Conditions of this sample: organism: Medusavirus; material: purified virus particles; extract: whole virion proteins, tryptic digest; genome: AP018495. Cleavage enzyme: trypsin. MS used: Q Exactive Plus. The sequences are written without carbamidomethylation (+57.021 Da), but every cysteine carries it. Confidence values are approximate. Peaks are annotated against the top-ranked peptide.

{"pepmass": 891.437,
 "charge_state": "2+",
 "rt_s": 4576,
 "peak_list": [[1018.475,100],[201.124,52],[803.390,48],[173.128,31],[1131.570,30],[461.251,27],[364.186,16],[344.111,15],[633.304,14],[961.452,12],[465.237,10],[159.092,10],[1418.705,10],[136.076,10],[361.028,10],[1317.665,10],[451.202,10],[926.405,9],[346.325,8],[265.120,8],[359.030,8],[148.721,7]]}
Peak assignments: 461.251 [y3 +WQK] | 803.390 [y6 +PNM] | 961.452 [y8 +AS] | 1018.475 [y9 +G] | 1131.570 [y10 +L] | 1317.665 [y11 +W] | 1418.705 [y12 +T] | 201.124 [b2 +TV] | 364.186 [b3 +Y] | 465.237 [b4 +T] | 633.304 [b5-18] | 173.128 [a2] | 265.120 [internal YT] | 451.202 [internal YTW] | 136.076 [imm. Y] | 159.092 [imm. W]
Best candidate: TVYTWLGASPNMWQK
Estimated probability: 0.99
Chemical formula: C83H120N20O22S | Theoretical neutral mass: 1780.8607 Da | Intensity explained: 87% | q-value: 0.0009 | Observed mass: 1780.859 Da